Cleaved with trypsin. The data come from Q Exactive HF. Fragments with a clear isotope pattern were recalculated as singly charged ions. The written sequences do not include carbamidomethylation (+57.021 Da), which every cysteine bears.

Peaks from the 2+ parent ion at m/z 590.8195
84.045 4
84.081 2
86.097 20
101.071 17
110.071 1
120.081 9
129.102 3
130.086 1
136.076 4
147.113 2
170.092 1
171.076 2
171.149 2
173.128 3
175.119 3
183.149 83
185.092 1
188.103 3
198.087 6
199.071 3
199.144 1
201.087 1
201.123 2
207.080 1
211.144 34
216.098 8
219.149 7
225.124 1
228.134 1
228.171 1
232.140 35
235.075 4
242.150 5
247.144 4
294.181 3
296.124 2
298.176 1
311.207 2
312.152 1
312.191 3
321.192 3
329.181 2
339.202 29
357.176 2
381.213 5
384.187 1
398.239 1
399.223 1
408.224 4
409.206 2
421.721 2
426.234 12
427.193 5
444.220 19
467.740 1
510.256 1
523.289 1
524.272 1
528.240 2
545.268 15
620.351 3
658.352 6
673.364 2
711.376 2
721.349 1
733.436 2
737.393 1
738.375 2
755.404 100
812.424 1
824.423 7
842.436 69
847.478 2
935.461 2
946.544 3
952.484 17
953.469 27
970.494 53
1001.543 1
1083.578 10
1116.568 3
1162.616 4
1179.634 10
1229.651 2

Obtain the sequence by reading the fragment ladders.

Neutral precursor mass: 1179.624 Da, from m/z 590.8195 at charge 2+.

The y-ion series, read from the C-terminus, with a start of 19.018 (water plus a proton):
y1 175.119: +156.101 = R
y2 232.140: +57.021 = G
y4 444.220: +212.080 = a gap that could be D + P
y5 545.268: +101.048 = T
y6 658.352: +113.084 = L/I
y7 755.404: +97.052 = P
y8 842.436: +87.032 = S
y9 970.494: +128.058 = Q
y10 1083.578: +113.084 = L/I
Taking the last y ion from MH+ leaves 97.05 = P

b fragments, read from the N-terminus, starting with one proton (1.007):
b2 211.144: +210.137 = a gap that could be L/I + P
b3 339.202: +128.058 = Q
b4 426.234: +87.032 = S
b5 523.289: +97.055 = P

The steps fix PLQSPLT[212.080]GR, where a mass stands for residues that they leave open. L is written for L/I.

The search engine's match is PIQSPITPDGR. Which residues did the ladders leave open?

212.080: PD, 212.080 by calculation
Peptide mass: 1179.625 Da (calculated).

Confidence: near certain, 99%
Ions assigned: y7 (755.404), a2 (183.149), y8 (842.436), y9 (970.494), y2 (232.140), b2 (211.144), b3 (339.202), y9-NH3 (953.469), imm L/I (86.097), y4 (444.220), y9-H2O (952.484), imm Q (101.071), y5 (545.268), b4 (426.234), y10 (1083.578), int QS (216.098), y8-H2O (824.423), y6 (658.352), int QS-H2O (198.087), int IQ (242.150), y4-NH3 (427.193), b4-H2O (408.224), imm Q-NH3 (84.045), int QS-CO (188.103), int PIT (312.191), y1 (175.119), b3-H2O (321.192), int PIT-H2O (294.181), int IQS (329.181), y7-NH3 (738.375), a3 (311.207), b4-NH3 (409.206), y5-NH3 (528.240), y8 2+ (421.721), int PITPD (524.272), a4 (398.239), int SPI (298.176), b5 (523.289), int SP (185.092), int SPIT (399.223)